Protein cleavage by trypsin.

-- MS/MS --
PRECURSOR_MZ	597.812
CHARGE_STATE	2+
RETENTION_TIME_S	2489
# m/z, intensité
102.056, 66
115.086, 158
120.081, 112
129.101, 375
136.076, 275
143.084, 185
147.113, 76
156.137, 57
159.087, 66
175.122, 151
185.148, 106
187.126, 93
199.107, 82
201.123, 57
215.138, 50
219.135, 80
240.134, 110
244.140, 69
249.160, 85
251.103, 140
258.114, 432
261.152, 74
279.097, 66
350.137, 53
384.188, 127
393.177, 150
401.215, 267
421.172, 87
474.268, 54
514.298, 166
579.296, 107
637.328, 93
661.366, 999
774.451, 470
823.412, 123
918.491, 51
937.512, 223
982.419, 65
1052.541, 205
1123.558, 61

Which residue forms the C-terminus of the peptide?
Arginine [R].

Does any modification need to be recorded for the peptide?
No, none to report.

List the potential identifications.
AADYIFIPER [99%]

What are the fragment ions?
175.122 = y1 | 401.215 = y3 | 514.298 = y4 | 661.366 = y5 | 774.451 = y6 | 937.512 = y7 | 1052.541 = y8 | 143.084 = b2 | 421.172 = b4 | 384.188 = y3-NH3 | 115.086 = a2 | 393.177 = a4 | 251.103 = DY-CO internal | 279.097 = DY internal | 350.137 = ADY internal | 102.056 = Imm-E | 120.081 = Imm-F | 136.076 = Imm-Y

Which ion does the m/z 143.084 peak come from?
Assignment for m/z 143.084: b2, i.e. the first 2 residues (AA), charge 1+.

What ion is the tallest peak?
You are looking at y5 at m/z 661.366, which corresponds to the last 5 residues (FIPER), charge 1+.

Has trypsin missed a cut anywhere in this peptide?
None present.

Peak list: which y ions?
y1, y3, y4, y5, y6, y7 and y8.